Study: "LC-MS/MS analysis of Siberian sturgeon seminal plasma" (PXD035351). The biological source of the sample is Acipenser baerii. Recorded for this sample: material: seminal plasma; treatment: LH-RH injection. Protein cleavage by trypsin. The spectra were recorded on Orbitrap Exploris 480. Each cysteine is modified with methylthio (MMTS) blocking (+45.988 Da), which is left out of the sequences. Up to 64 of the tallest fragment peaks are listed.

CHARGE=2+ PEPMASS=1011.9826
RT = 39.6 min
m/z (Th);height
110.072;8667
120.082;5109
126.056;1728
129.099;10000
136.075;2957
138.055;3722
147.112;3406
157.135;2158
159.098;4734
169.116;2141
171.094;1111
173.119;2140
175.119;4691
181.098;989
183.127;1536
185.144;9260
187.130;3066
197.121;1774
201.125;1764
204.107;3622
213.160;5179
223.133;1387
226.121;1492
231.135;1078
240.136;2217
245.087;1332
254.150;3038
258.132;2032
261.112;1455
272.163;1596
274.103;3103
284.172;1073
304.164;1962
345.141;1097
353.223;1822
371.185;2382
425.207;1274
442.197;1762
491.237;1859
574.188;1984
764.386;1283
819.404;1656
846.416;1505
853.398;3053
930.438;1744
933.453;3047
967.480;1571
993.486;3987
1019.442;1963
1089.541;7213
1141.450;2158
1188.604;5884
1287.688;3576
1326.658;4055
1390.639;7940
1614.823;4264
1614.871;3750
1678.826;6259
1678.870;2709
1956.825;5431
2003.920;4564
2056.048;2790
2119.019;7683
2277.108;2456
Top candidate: SADAPM[Oxidation]FVVGVNHEKYDK
Conf.: 95%
Chemical formula: C89H135N23O29S | Calculated monoisotopic mass: 2021.9517 Da | Intensity explained: 29% | Observed mass: 2021.951 Da | Termini: one end was not made by the enzyme
Fragment matches:
mz,ion
110.072,imm H
1089.541,y9+
1678.826,y14+
1188.604,y10+
120.082,imm F
1287.688,y11+
147.112,y1+
274.103,b3+
933.453,y7+
136.075,imm Y
491.237,int(PM[Oxidation]FV)
442.197,b5+
930.438,b17-NH3++
819.404,y6+
425.207,y3+
345.141,b4+